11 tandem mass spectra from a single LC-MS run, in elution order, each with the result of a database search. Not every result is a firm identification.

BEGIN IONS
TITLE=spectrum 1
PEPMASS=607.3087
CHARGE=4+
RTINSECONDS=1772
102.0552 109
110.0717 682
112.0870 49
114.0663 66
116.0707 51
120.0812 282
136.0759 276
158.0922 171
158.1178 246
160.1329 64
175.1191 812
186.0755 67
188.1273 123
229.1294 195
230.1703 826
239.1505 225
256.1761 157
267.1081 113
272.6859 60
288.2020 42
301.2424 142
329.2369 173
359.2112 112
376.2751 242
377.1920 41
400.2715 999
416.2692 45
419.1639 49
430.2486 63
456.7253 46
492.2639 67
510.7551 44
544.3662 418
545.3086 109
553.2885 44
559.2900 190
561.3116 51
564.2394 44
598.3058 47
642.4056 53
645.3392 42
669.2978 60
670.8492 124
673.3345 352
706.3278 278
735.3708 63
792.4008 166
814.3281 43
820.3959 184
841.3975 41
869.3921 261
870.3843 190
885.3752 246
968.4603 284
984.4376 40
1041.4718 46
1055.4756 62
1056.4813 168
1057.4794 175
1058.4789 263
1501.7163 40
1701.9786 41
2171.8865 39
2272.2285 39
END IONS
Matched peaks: 400.2715 y5^2, 230.1703 intact tag, 110.0717 H immonium, 544.3662 y3, 673.3345 b4, 120.0812 F immonium, 376.2751 y1, 559.2900 b3, 820.3959 b5, 792.4008 a5, 670.8492 y10^2, 359.2112 b1, 102.0552 E immonium, 735.3708 y11^2, 430.2486 b2, 272.6859 y3^2, 112.0870 R-17 immonium, 814.3281 b12^2, 645.3392 a4
Potential peptides:
1) (+229.16)-EAENFHEDD(-18.01)DVDVRPAK(+229.16)	0.20
2) (+229.16)-EAENFHEDDD(-18.01)VDVRPAK(+229.16)	0.20
3) (+229.16)-EAENFHEDDDVD(-18.01)VRPAK(+229.16)	0.20
4) (+229.16)-EAENFHED(-18.01)DDVDVRPAK(+229.16)	0.20

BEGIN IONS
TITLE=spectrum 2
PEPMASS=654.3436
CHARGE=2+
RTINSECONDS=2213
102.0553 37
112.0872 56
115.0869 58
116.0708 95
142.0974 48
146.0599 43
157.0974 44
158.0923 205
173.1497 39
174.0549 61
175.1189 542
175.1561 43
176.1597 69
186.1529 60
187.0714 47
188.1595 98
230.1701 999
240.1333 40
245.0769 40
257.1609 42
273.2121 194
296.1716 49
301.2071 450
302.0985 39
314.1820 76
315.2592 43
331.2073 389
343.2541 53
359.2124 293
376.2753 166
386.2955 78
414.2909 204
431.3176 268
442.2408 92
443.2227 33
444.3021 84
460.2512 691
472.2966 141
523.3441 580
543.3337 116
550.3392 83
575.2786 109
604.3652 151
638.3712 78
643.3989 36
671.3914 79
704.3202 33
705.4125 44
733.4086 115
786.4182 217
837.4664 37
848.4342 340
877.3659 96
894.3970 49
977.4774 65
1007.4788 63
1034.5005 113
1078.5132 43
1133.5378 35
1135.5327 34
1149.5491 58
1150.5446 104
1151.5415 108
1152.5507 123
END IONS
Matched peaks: 230.1701 intact tag, 460.2512 y4, 175.1189 y1, 301.2071 b1, 331.2073 y3, 848.4342 b5, 158.0923 y1-17, 414.2909 b2, 273.2121 a1, 604.3652 b3, 733.4086 b4, 1034.5005 b7, 575.2786 y5, 877.3659 y7-17, 442.2408 y4-18, 386.2955 a2, 314.1820 y3-17, 977.4774 b6, 1007.4788 y8, 112.0872 R-17 immonium, 894.3970 y7, 187.0714 EG internal, 157.0974 GV internal, 705.4125 a4, 257.1609 y2-17, 245.0769 ED internal, 302.0985 DEG internal, 102.0553 E immonium, 704.3202 y6, 443.2227 y4-17
Potential peptides:
1) (+229.16)-ALW(+3.99)EDEGVR	0.90
Precursor error: +0.5 ppm

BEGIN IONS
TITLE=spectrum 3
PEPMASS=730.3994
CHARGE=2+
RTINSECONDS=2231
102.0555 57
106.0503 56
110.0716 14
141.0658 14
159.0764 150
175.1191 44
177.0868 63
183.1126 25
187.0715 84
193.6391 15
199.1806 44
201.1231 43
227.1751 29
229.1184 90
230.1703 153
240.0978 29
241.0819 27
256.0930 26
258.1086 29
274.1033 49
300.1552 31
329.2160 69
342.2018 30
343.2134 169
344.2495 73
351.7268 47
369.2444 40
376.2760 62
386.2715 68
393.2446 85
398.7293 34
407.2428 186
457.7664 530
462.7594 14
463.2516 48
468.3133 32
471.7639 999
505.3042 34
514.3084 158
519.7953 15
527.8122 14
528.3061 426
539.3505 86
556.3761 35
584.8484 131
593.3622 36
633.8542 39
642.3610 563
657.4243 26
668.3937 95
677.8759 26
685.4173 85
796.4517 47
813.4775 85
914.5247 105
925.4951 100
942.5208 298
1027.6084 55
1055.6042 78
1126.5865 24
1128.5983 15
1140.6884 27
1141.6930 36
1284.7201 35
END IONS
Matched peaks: 471.7639 b6^2, 642.3610 b9^2, 528.3061 b7^2, 942.5208 b6, 407.2428 b5^2, 230.1703 intact tag, 159.0764 y2-18, 584.8484 b8^2, 914.5247 a6, 925.4951 b6-17, 668.3937 b4-17, 229.1184 LD internal, 539.3505 b3-17, 685.4173 b4, 813.4775 b5, 187.0715 DA internal, 1055.6042 b7, 386.2715 b1, 177.0868 y2, 102.0555 E immonium, 106.0503 y1, 1027.6084 a7, 274.1033 y3-18, 463.2516 b6-17^2, 796.4517 b5-17, 199.1806 LL-28 internal, 201.1231 LD-28 internal, 633.8542 b9-17^2, 556.3761 b3, 398.7293 b5-17^2, 468.3133 b2-17, 300.1552 VAE internal, 342.2018 LLD internal, 227.1751 LL internal, 240.0978 EQ-18 internal, 258.1086 EQ internal, 677.8759 b10^2, 657.4243 a4, 519.7953 b7-17^2, 462.7594 b6-18^2
Potential peptides:
1) (+229.16)-RVAEQELLDAS	0.99
Precursor error: -2.6 ppm
Specificity: one end was not made by the enzyme

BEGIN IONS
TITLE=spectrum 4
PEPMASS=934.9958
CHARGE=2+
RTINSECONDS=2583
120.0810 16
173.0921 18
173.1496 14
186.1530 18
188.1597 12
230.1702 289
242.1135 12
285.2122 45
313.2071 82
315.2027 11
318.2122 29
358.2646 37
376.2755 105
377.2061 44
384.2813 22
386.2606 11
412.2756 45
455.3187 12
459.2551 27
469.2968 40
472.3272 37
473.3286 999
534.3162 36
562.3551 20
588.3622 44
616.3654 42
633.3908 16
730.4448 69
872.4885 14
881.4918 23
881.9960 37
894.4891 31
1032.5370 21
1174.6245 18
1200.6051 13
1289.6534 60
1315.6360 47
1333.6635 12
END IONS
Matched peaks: 473.3286 y2, 230.1702 intact tag, 376.2755 y1, 412.2756 b2-64, 377.2061 b1, 616.3654 b4-64, 469.2968 b3-64, 358.2646 y1-18, 1032.5370 y7, 120.0810 F immonium, 455.3187 y2-18
Potential peptides:
1) (+229.16)-M(+15.99)VGFRSLEDDPK(+229.16) selected as M+1	0.55

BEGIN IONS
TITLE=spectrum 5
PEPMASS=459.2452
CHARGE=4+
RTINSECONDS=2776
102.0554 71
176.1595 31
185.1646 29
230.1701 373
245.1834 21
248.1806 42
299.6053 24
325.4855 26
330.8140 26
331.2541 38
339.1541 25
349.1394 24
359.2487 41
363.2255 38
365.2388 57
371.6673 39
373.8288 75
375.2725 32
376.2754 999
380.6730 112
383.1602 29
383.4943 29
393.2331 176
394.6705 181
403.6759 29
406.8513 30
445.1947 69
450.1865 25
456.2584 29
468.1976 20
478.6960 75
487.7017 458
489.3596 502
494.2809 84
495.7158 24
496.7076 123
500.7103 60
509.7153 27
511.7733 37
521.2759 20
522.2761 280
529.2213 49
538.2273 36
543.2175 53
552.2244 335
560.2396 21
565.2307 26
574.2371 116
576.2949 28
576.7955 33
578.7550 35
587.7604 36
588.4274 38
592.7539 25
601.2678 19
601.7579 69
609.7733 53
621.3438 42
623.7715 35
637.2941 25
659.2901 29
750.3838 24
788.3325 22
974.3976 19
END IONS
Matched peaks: 376.2754 y1, 489.3596 y2, 230.1701 intact tag, 522.2761 b2, 393.2331 b1, 494.2809 a2, 102.0554 E immonium, 365.2388 a1, 621.3438 b3, 359.2487 y1-17, 588.4274 y3, 788.3325 b4, 245.1834 y2^2
Potential peptides:
1) (+229.16)-YEVEETEVVIK(+229.16) plus a calcium ion in place of two protons (+37.947 Da), site not determined	0.90

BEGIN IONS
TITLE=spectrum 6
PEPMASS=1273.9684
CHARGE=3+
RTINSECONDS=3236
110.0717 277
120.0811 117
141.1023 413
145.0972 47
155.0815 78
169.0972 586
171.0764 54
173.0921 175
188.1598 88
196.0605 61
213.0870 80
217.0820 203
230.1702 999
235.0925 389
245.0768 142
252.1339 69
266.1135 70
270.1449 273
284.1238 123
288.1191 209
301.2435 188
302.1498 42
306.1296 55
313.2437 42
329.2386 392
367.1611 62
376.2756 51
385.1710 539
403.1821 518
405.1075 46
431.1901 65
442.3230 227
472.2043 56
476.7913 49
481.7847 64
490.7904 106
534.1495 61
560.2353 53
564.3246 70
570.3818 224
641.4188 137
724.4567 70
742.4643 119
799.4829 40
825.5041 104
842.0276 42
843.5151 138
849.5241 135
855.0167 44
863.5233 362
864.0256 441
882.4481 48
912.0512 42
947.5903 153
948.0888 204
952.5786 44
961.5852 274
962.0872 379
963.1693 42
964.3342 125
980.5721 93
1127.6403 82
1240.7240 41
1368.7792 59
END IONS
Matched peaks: 230.1702 intact tag, 169.0972 PA internal, 385.1710 y4-18, 403.1821 y4, 864.0256 b11^2 13C, 141.1023 PA-28 internal, 329.2386 b1, 235.0925 y2, 962.0872 b13^2 13C, 863.5233 b11^2, 110.0717 H immonium, 961.5852 b13^2, 270.1449 PAT internal, 442.3230 b2, 570.3818 b3, 288.1191 y3-18, 217.0820 y2-18, 301.2435 a1, 173.0921 AT internal, 245.0768 ED internal, 843.5151 b6, 641.4188 b4, 284.1238 DPA internal, 742.4643 b5, 120.0811 F immonium, 490.7904 b7^2, 825.5041 b6-18, 980.5721 b7, 1127.6403 b8, 213.0870 DP internal, 155.0815 PG internal, 724.4567 b5-18, 564.3246 b8^2, 252.1339 PAT-18 internal, 431.1901 PGFE internal, 481.7847 b7-18^2, 534.1495 EC(+57.02)ED internal, 1368.7792 b10, 306.1296 y3, 560.2353 PGFEE internal, 145.0972 AT-28 internal, 405.1075 C(+57.02)ED internal, 855.0167 b11-17^2, 952.5786 b13-18^2, 912.0512 b12^2, 302.1498 PGF internal, 1240.7240 b9
Potential peptides:
1) (+229.16)-VIQATTHFLQK(+229.16)PVPGFEEC(+57.02)EDEVTSDPATD selected as M+1	0.99

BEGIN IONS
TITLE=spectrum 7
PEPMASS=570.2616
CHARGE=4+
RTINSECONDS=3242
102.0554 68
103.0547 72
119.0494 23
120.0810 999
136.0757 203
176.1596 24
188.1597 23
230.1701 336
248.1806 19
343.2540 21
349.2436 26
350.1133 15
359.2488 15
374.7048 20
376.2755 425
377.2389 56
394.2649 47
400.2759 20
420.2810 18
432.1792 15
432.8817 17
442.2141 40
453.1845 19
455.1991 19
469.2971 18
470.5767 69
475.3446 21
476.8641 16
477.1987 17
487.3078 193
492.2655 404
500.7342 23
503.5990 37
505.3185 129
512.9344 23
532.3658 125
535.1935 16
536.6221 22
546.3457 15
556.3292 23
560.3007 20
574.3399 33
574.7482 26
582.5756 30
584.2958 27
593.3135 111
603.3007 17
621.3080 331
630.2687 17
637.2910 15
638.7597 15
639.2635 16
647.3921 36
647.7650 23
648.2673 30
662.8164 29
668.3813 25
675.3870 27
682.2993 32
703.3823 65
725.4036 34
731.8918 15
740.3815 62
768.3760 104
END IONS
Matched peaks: no ion series assigned
Potential peptides: unassigned

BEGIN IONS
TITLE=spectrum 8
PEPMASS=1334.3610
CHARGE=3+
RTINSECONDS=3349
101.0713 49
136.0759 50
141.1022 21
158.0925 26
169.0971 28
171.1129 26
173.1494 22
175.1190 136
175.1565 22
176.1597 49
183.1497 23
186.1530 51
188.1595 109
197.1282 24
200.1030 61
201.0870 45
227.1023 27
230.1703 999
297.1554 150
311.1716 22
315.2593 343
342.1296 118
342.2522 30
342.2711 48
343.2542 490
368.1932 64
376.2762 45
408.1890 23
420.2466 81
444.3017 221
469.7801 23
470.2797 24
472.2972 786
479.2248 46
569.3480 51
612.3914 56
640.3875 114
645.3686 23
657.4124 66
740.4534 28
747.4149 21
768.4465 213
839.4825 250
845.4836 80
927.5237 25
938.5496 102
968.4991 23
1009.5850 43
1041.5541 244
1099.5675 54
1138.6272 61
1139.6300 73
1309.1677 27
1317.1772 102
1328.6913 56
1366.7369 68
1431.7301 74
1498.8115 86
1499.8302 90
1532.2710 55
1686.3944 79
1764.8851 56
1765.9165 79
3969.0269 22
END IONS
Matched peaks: 230.1703 intact tag, 472.2972 b2, 343.2542 b1, 315.2593 a1, 839.4825 b6, 444.3017 a2, 768.4465 b5, 297.1554 PAQ internal, 175.1190 y1, 342.1296 PED internal, 640.3875 b4, 938.5496 b7, 845.4836 y7, 1431.7301 y24^2, 1139.6300 b9 13C, 1366.7369 b11, 368.1932 PAQA internal, 200.1030 AQ internal, 1138.6272 b9, 612.3914 a4, 1764.8851 y31^2, 1099.5675 y18^2, 569.3480 b3, 136.0759 Y immonium, 101.0713 Q immonium, 201.0870 AE internal, 1009.5850 b8, 169.0971 PA internal, 740.4534 a5, 1309.1677 y22-17^2, 227.1023 EP internal, 158.0925 y1-17, 171.1129 AV internal, 197.1282 PV internal, 645.3686 y5, 141.1022 PA-28 internal
Potential peptides:
1) (+229.16)-IEPAQAVAEVEPLPEDYYTRPVN(+0.98)LTEVTTLQQR selected as M+1	0.90

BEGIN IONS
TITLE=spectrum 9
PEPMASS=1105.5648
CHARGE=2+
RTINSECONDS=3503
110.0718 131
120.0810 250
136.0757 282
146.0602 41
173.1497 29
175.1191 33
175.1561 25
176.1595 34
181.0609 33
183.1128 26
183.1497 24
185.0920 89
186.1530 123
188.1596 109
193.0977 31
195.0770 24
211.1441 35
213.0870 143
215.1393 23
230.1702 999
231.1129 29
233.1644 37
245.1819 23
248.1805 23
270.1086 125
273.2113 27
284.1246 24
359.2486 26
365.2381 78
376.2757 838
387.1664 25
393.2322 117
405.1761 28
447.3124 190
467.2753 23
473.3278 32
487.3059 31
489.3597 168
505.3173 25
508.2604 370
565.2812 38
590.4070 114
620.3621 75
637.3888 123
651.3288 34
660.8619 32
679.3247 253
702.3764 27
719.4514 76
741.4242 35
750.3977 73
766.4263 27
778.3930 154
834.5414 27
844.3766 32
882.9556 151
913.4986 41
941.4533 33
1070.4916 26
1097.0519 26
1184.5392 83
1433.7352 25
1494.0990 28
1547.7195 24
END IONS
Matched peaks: 230.1702 intact tag, 376.2757 y1, 508.2604 b2, 136.0757 Y immonium, 679.3247 b4, 120.0810 F immonium, 447.3124 y2, 778.3930 b5, 637.3888 y3, 393.2322 b1, 1184.5392 b8, 365.2381 a1, 620.3621 y3-17, 750.3977 a5, 913.4986 y5, 565.2812 b3, 651.3288 a4, 941.4533 b6, 766.4263 y4, 1070.4916 b7, 359.2486 y1-17, 1097.0519 precursor-17^2
Potential peptides:
1) (+229.16)-YDGNVYENLFEW(+3.99)AK(+229.16)	0.90
Precursor error: +2.4 ppm

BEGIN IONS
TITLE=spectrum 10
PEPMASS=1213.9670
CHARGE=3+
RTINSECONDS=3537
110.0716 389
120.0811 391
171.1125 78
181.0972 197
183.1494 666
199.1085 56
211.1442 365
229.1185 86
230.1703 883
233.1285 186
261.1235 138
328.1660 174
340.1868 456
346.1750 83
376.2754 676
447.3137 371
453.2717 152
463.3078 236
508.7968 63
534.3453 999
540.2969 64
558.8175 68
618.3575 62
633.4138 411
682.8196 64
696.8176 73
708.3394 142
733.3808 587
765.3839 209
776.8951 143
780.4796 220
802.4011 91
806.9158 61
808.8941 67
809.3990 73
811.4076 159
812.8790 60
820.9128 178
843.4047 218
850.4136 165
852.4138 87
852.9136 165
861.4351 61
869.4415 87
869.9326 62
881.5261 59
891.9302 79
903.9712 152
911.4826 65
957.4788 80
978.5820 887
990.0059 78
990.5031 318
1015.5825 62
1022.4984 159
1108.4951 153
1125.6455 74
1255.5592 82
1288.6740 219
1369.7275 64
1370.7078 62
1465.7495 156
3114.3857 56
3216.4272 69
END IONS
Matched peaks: 534.3453 y3, 978.5820 y7, 230.1703 intact tag, 376.2754 y1, 183.1494 PI-28 internal, 733.3808 y11-17^2, 340.1868 PIE internal, 633.4138 y4, 120.0811 F immonium, 447.3137 y2, 211.1442 PI internal, 780.4796 y5, 843.4047 b11-18^2, 765.3839 b9^2, 181.0972 PT-18 internal, 328.1660 FPT-18 internal, 852.9136 b11^2 13C, 1465.7495 b9-64, 453.2717 PIEI internal, 852.4138 b11^2, 229.1185 ID internal, 346.1750 FPT internal, 957.4788 b13^2, 891.9302 b12-18^2, 171.1125 PT-28 internal, 1125.6455 y8, 809.3990 b10^2 13C, 808.8941 b10^2, 1369.7275 y10, 540.2969 b5^2, 1015.5825 b5-64, 881.5261 y6, 199.1085 PT internal
Potential peptides:
1) (+229.16)-M(+15.99)K(+229.16)ESETFSDSSPIEIIDEFPTFVSAK(+229.16) selected as M+2	0.99

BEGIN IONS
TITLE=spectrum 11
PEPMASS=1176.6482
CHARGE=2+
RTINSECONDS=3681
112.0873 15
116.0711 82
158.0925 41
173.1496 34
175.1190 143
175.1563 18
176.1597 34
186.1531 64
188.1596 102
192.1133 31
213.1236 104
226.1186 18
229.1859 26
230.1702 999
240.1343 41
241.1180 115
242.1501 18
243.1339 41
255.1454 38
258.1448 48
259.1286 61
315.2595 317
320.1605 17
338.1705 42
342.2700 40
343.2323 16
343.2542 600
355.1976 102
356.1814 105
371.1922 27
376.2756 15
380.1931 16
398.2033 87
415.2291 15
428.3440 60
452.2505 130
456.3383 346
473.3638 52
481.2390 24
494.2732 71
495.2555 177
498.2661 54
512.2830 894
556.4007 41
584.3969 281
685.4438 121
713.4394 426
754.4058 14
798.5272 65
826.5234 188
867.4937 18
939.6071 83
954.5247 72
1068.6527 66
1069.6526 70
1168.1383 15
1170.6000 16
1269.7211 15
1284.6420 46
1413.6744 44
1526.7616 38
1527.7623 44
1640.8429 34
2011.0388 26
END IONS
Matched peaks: 230.1702 intact tag, 512.2830 y4, 343.2542 b1, 713.4394 b4, 456.3383 b2, 315.2595 a1, 584.3969 b3, 826.5234 b5, 495.2555 y4-17, 175.1190 y1, 685.4438 a4, 241.1180 PE(+14.02) internal, 213.1236 PE(+14.02)-28 internal, 398.2033 y3-17, 939.6071 b6, 954.5247 y8, 494.2732 y4-18, 1069.6526 b7 13C, 1068.6527 b7, 798.5272 a5, 428.3440 a2, 1284.6420 y11, 1527.7623 y13 13C, 1413.6744 y12, 338.1705 PPE(+14.02) internal, 556.4007 a3, 158.0925 y1-17, 243.1339 EI internal, 1526.7616 y13, 371.1922 LQE internal, 242.1501 LQ internal, 867.4937 y7, 320.1605 PPE(+14.02)-18 internal, 1170.6000 y10, 1168.1383 precursor-17^2, 415.2291 y3, 1269.7211 b9, 112.0873 R-17 immonium, 754.4058 y6
Potential peptides:
1) (+229.16)-LLQEILENSESLLEPPE(+14.02)R	0.90
Precursor error: +1.3 ppm

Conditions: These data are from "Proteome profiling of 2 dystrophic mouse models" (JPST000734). Species: Mus musculus. Experimental condition: strain: C57BL/6 background; material: tibialis anterior muscle; health: mixed: healthy and Duchenne muscular dystrophy models; time: 80 weeks of age; multiplexed genotypes: wild type, mdx, mdx52 (3 mice each); fraction: IEF fraction 26. Protein digestion was performed with trypsin. Peptides were fragmented with HCD and the spectra were recorded on Q Exactive.